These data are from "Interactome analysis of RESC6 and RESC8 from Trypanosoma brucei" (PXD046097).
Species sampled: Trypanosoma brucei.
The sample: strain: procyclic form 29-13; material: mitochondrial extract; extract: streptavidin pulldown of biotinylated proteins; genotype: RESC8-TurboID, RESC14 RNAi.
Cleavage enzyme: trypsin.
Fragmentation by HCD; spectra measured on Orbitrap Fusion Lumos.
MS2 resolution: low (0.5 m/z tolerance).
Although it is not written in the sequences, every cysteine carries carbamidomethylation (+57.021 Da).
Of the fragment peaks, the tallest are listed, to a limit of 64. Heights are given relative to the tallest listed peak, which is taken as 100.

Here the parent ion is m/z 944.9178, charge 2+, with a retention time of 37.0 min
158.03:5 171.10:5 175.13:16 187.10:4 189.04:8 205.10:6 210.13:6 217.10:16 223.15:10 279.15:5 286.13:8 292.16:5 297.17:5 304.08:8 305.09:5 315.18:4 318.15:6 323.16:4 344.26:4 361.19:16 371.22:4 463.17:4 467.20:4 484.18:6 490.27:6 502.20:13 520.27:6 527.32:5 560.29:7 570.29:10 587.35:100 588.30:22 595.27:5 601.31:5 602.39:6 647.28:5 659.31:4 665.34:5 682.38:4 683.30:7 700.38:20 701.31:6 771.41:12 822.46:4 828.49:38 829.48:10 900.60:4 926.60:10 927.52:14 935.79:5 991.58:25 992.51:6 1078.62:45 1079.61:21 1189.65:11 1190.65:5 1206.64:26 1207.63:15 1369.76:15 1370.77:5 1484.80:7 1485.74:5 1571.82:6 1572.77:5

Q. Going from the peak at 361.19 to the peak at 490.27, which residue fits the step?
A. With a residue mass of 129.04, glutamate (E) matches the gap of 129.08.

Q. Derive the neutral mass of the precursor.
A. Taking the proton mass 1.00728 off the m/z and then multiplying by 2 gives 1887.821 Da.

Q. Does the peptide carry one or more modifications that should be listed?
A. None to report.

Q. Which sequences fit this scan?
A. SETSDYQSYGAIPEGER
Confidence: high

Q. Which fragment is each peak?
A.
175.13 → y(1)
189.04 → a(2)
217.10 → b(2)
286.13 → y(2)-H2O
304.08 → y(2)
318.15 → b(3)
344.26 → y(3)-NH3
361.19 → y(3)
490.27 → y(4)
502.20 → b(5)-H2O
520.27 → b(5)
570.29 → y(5)-NH3
587.35 → y(5)
588.30 → y(5) isotope
665.34 → b(6)-H2O
682.38 → y(6)-H2O
683.30 → b(6)
700.38 → y(6)
701.31 → y(6) isotope
771.41 → y(7)
828.49 → y(8)
829.48 → y(8) isotope
991.58 → y(9)
992.51 → y(9) isotope
1078.62 → y(10)
1079.61 → y(10) isotope
1189.65 → y(11)-NH3 or b(11)
1206.64 → y(11)
1207.63 → y(11) isotope
1369.76 → y(12)
1370.77 → y(12) isotope
1484.80 → y(13)
1485.74 → y(13) isotope
1571.82 → y(14)
1572.77 → y(14) isotope

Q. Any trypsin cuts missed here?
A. No site was missed.

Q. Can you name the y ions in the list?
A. y1, y2, y3, y4, y5, y6, y7, y8, y9, y10, y11, y12, y13 and y14.